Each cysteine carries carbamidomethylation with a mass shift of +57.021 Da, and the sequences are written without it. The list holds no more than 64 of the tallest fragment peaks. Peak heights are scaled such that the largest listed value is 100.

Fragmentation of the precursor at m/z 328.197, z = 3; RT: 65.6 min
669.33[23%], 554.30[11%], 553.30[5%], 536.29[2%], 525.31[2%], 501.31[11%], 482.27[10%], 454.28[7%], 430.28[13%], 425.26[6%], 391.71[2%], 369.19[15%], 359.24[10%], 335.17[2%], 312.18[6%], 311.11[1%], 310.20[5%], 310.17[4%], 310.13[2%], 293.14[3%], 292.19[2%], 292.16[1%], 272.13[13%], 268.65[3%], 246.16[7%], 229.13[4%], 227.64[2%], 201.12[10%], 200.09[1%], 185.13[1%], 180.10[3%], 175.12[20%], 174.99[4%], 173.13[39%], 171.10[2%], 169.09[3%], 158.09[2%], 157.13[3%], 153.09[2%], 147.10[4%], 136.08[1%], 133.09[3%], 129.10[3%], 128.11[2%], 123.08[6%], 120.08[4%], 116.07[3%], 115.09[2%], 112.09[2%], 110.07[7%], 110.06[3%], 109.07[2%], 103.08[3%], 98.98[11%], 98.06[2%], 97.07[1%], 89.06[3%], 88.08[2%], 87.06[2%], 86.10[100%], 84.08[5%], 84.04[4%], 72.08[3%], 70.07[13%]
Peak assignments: 175.12 = y1 +R | 246.16 = y2 +A | 359.24 = y3 +L | 430.28 = y4 +A | 501.31 = y5 +A | 272.13 = b2 +RD | 369.19 = b3 +P | 482.27 = b4 +L | 553.30 = b5 +A | 158.09 = y1-NH3 | 229.13 = y2-NH3 | 454.28 = a4 | 525.31 = a5 | 157.13 = internal LA-CO | 185.13 = internal LA | 70.07 = imm. P | 86.10 = imm. L/I | 112.09 = imm. R-NH3
Proposed peptide: RDPLAALAR (confident)
Mods: none; Monoisotopic mass: 981.5720 Da; Share of listed intensity explained: 53%; Bond coverage: 7 of 8; Measured neutral mass: 981.569 Da; Residues the ladder does not order: R1-D2

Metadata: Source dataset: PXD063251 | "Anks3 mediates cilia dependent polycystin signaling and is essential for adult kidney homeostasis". Sampled organism(s): Mus musculus. Conditions of this sample: strain: Pkd1 flox/flox; Pax8rtTA; TetOCre; material: primary kidney cell culture; extract: anti-Anks3 immunoprecipitate, 75 kDa gel band. Proteolytic enzyme: trypsin. Run on Q Exactive Plus.